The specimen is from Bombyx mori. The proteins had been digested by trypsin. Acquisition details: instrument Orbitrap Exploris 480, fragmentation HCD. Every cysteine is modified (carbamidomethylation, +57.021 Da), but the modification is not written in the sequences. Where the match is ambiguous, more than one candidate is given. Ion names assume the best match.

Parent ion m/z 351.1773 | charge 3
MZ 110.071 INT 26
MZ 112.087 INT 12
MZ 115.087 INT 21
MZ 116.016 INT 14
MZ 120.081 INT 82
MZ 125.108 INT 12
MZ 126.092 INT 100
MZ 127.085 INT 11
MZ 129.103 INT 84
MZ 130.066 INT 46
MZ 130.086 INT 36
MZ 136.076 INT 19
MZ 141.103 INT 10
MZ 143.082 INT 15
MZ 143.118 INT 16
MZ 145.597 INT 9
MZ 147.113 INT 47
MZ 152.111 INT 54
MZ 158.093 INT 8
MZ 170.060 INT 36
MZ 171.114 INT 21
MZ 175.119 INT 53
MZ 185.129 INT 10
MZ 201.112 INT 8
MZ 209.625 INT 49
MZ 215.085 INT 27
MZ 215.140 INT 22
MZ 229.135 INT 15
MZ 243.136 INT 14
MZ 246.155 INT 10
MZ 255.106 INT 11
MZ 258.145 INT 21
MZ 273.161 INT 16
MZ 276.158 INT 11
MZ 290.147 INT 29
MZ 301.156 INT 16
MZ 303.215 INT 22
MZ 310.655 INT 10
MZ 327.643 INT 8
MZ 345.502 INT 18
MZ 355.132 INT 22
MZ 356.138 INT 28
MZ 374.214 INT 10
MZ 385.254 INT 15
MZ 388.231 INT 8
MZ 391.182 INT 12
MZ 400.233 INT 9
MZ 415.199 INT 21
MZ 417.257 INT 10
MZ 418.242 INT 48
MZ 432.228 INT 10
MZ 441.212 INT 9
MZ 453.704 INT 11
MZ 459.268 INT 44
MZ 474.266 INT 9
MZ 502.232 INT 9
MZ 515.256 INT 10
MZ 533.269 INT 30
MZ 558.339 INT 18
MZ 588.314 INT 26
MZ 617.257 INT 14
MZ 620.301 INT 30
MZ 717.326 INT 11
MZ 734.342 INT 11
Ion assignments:
- y1+ +K, 147.113
- y2+ +R, 303.215
- y2++, 152.111
- y3+ +D, 418.242
- y3++, 209.625
- y4+ +D, 533.269
- y5+ +S, 620.301
- y5++, 310.655
- y6+ +N, 734.342
- y7++ +F, 441.212
- b1+ +[Acetyl]-K, 171.114
- b3+ +FN, 432.228
- y1-H2O+, 129.103
- y1-NH3+, 130.086
- y3-H2O+, 400.233
- y3-NH3++, 201.112
- y4-H2O+, 515.256
- b2-NH3+, 301.156
- b3-NH3+, 415.199
- b4-NH3+, 502.232
- b5-NH3+, 617.257
- a1+, 143.118
- precursor-NH3+++, 345.502
- immonium R-NH3, 112.087
- immonium F, 120.081
Possible sequences:
#1 [Acetyl]-KFNSDDRK, fairly high
Modifications: acetylation on the N-terminus | Molecular formula: C44H70N14O16 | Calculated mass: 1050.5094 Da | Explained intensity: 46% | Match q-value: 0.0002 | Observed mass: 1050.510 Da